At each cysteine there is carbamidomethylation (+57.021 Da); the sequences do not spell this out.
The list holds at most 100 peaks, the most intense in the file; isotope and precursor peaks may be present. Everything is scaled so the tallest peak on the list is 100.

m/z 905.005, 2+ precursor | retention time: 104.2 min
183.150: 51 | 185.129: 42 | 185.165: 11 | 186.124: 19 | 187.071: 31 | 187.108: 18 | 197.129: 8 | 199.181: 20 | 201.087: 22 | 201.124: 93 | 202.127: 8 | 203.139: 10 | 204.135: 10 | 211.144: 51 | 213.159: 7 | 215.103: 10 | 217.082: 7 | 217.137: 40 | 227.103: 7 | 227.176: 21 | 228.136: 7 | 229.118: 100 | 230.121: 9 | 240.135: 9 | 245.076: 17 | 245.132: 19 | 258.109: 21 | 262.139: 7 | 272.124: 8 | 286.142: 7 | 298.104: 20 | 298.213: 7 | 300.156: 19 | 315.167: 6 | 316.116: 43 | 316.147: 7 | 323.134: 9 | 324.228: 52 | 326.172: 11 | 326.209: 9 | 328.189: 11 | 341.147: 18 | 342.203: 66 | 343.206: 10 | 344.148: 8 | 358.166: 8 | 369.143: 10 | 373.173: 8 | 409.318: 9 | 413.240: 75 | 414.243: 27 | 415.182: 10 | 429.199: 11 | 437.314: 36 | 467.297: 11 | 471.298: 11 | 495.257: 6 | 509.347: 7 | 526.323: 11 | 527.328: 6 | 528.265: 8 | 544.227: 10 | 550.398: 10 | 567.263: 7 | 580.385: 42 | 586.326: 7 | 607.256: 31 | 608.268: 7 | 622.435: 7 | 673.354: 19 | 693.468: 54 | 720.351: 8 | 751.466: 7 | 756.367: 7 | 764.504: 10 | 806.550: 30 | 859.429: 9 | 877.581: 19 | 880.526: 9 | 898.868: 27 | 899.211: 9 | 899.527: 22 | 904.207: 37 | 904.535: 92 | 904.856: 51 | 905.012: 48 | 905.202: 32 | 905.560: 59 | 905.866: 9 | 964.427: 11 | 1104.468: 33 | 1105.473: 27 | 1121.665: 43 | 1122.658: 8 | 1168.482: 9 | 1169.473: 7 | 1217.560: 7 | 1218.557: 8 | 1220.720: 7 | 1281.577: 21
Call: AGKPLLIIAEDVEGEALA (prob. 90%)
Monoisotopic mass: 1807.9931 Da; Intensity explained: 13%; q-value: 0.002; Termini: one end was not made by the enzyme; Order not shown by the fragments: A1-L5, E10-D11, E13-A16, L17-A18
Peak assignments:
185.13,y2-18
203.14,y2
240.14,b3-17
467.30,b5
580.39,b6
693.47,b7
806.55,b8
877.58,b9
1121.67,b11
1220.72,b12

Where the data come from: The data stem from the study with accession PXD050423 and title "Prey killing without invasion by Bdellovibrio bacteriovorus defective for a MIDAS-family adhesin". Conditions of this sample: organism: Escherichia coli prey with Bdellovibrio bacteriovorus predator; strain: B. bacteriovorus HD100 Δbd0875 on E. coli S17-1; material: empty bdelloplasts enriched by Percoll gradient; genotype: predator deletion of bd0875 (MIDAS adhesin). The peptides come from proteins digested with trypsin. Setup: Q Exactive, HCD.